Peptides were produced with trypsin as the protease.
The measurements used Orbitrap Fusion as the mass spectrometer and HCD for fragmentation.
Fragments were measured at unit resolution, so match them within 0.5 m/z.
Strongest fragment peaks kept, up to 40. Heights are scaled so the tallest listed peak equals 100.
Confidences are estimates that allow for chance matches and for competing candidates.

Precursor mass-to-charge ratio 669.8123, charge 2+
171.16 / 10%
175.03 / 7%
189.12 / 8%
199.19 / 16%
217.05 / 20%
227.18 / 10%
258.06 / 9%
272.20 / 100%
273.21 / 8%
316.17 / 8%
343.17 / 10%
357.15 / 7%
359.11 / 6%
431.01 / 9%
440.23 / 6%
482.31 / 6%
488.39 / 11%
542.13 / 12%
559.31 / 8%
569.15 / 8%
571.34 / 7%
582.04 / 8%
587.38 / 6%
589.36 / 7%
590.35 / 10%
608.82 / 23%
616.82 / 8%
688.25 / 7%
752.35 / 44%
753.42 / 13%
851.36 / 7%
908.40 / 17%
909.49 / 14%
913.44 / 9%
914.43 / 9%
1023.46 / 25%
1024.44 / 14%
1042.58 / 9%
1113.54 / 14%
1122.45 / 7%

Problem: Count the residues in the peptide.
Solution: The peptide is 12 residues long.

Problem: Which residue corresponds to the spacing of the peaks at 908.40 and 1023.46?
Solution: The gap equals 115.06 and corresponds to aspartate (D), which has a residue mass of 115.03.

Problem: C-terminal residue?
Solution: Arginine (R)

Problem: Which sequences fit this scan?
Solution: TDVDGVYTTDPR 99%

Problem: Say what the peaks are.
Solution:
mz,ion
175.03,y1
189.12,a2
199.19,b2-H2O
217.05,b2
272.20,y2
316.17,b3
488.39,y4 or b5
559.31,a6
569.15,b6-H2O
571.34,y5-H2O
587.38,b6
589.36,y5
752.35,y6
753.42,y6 M+1
908.40,y8
1023.46,y9
1024.44,y9 M+1
1122.45,y10

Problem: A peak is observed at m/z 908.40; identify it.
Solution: The signal at m/z 908.40 corresponds to y8, namely the last 8 residues (GVYTTDPR), charge 1+.

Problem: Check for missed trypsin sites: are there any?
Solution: Missed cleavages: none.